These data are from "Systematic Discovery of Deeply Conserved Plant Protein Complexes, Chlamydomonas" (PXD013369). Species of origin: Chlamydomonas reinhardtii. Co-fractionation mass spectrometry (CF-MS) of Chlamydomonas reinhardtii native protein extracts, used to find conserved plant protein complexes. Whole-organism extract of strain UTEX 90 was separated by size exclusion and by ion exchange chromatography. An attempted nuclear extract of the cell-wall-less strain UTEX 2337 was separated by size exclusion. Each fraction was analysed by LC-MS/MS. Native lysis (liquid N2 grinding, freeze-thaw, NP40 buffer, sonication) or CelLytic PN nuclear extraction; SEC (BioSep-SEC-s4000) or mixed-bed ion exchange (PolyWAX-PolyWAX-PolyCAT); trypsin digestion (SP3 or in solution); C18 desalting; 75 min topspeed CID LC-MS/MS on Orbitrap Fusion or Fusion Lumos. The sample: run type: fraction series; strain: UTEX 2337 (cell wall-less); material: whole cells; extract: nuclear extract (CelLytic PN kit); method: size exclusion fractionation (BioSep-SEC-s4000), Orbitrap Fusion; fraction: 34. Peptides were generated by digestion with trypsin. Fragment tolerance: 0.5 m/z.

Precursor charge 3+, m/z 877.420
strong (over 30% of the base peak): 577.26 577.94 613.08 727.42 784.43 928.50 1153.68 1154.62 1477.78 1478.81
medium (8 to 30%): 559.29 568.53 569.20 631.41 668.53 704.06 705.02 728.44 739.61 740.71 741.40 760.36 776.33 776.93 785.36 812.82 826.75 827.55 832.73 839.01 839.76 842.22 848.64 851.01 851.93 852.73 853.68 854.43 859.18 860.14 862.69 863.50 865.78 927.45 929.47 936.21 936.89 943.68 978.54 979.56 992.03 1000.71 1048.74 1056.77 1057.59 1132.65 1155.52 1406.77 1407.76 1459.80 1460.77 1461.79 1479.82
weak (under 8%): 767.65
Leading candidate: DGTMLLEFATANAAAPGAGSGPAGNVNR 0.90
PTMs: none
Theoretical neutral mass: 2629.2555 Da
Matched intensity: 56%
Cleavages seen: 11 of 27
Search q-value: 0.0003
Protein: Uncharacterized protein (CHLRE_02g091550v5, A8I9A1)
Organism: Chlamydomonas reinhardtii
Residues whose order the peaks leave open: D1-L6, A11-A14, P16-A18, G19-S20, P22-A23, G24-R28
Annotated peaks: {"559.29": "y5", "727.42": "y7", "784.43": "y8", "928.50": "y10", "1153.68": "y13", "577.26": "y13++", "613.08": "y14++", "776.33": "y18++", "862.69": "y20++", "936.21": "y21++", "1000.71": "y22++", "631.41": "b6", "760.36": "b7", "978.54": "b9", "1406.77": "b14", "704.06": "b14++", "1477.78": "b15", "739.61": "b15++", "851.93": "b18++", "767.65": "y18-H2O++", "728.44": "y7 13C", "785.36": "y8 13C", "929.47": "y10 13C", "1154.62": "y13 13C", "1407.76": "b14 13C", "1478.81": "b15 13C"}